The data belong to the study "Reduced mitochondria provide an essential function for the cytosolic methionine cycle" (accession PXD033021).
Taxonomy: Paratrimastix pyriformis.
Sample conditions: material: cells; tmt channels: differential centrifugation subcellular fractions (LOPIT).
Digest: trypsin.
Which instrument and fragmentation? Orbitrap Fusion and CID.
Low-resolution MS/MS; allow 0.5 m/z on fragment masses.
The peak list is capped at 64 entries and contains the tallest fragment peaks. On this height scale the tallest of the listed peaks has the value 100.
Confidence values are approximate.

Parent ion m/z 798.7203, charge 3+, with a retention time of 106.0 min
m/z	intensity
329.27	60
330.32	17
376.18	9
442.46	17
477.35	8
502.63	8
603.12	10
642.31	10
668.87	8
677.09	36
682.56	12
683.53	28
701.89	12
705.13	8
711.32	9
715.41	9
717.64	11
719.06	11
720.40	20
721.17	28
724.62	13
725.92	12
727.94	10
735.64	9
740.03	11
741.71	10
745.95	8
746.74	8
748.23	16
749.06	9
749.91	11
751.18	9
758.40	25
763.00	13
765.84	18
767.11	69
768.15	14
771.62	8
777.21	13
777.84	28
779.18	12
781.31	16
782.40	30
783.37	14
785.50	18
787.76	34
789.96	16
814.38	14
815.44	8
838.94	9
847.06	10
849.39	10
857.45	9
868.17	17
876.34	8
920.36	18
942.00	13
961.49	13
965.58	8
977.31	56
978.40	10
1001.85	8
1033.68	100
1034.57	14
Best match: [TMT6plex]-AGDEIVFNEM[Oxidation]GDASAEALPGR
P(correct): 90%
PTMs: a TMT 6/10/11-plex tag on the N-terminus and oxidation on M10
Molecular formula: C98[13C]4H161N26[15N]O37S
Calculated mass: 2393.1372 Da
Matched intensity: 28%
Backbone bonds with an ion: 7 of 20
Protein: DnaJ shv (PAPYR_5254, A0ABQ8UJH6)
Protein positions: 221-241
Peak identities: 329.27 y3, 442.46 y4, 642.31 y6, 717.64 y14++, 715.41 b5, 814.38 b6, 705.13 b11++, 977.31 b17++, 1033.68 b18++, 961.49 b7 or y18++, 815.44 b6 iso1